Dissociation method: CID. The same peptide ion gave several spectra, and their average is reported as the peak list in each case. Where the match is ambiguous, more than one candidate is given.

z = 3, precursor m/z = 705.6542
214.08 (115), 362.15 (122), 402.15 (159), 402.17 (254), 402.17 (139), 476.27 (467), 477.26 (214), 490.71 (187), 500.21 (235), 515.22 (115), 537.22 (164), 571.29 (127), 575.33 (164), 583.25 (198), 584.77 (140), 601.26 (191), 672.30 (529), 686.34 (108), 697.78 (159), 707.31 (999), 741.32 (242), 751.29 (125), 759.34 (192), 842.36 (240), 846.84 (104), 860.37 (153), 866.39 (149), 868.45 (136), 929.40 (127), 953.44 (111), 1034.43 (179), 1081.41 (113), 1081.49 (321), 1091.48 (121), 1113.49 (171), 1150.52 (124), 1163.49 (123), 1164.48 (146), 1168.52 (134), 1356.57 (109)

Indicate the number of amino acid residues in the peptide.
20 amino acid residues.

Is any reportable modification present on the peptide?
Yes, this peptide carries carbamidomethylation on C14.

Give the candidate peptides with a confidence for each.
HSFQTASTSSGASC[Carbamidomethyl]MVSLEK
How sure: 0.99

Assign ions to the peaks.
476.27 y4; 500.21 b4; 537.22 b11-H2O^2; 575.33 y5; 583.25 b5-H2O; 584.77 y11^2; 601.26 b5; 672.30 b6; 741.32 b7-H2O; 759.34 b7; 842.36 b8-H2O; 860.37 b8; 866.39 y7; 929.40 b9-H2O; 953.44 y8; 1034.43 b10; 1081.49 y10; 1091.48 b11; 1150.52 y11-H2O; 1168.52 y11; 1356.57 y13

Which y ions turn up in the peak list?
y4, y5, y7, y8, y10, y11 and y13.

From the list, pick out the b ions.
b4, b5, b6, b7, b8, b10 and b11.

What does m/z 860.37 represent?
m/z 860.37 corresponds to b8, i.e. the first 8 residues (HSFQTAST), charge 1+.